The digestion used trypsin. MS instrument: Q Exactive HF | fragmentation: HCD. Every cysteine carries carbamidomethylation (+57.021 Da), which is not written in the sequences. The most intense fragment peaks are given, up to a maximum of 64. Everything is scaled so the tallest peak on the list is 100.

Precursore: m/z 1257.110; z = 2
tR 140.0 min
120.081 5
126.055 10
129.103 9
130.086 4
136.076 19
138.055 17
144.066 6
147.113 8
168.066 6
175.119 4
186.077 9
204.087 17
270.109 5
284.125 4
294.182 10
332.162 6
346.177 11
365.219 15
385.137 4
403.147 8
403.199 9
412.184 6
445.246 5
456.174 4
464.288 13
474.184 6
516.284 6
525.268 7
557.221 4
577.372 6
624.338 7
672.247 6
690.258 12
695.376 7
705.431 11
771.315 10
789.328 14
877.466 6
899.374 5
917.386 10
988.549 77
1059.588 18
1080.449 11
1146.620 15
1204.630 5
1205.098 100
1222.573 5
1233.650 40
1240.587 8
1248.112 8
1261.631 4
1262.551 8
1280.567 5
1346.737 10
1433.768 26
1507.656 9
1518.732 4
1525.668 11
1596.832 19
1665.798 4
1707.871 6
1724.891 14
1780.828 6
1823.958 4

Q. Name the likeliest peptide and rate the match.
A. ASEDATDVQYSISSAPGEGAIVAFK, 0.99

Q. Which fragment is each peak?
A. imm(F) (120.081) | y(1)-H2O (129.103) | y(1)-NH3 (130.086) | imm(Y) (136.076) | y(1) (147.113) | b(3)-H2O (270.109) | int(PGE) (284.125) | y(2) (294.182) | y(3) (365.219) | b(4)-H2O (385.137) | b(4) (403.147) | int(PGEGA) (412.184) | b(5)-H2O (456.174) | y(4) (464.288) | b(5) (474.184) | int(PGEGAI) (525.268) | b(6)-H2O (557.221) | y(5) (577.372) | b(7)-H2O (672.247) | b(7) (690.258) | y(7) (705.431) | b(8)-H2O (771.315) | b(8) (789.328) | b(9)-H2O (899.374) | b(9) (917.386) | y(10) (988.549) | y(11) (1059.588) | b(10) (1080.449) | y(12) (1146.620) | y(13) (1233.650) | parent-H2O(2+) (1248.112) | b(12)-H2O (1262.551) | b(12) (1280.567) | y(14) (1346.737) | y(15) (1433.768) | b(15)-H2O (1507.656) | b(15) (1525.668) | y(16) (1596.832) | y(17)-NH3 (1707.871) | y(17) (1724.891) | y(18) (1823.958)

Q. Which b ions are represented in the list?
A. b4, b5, b7, b8, b9, b10, b12 and b15.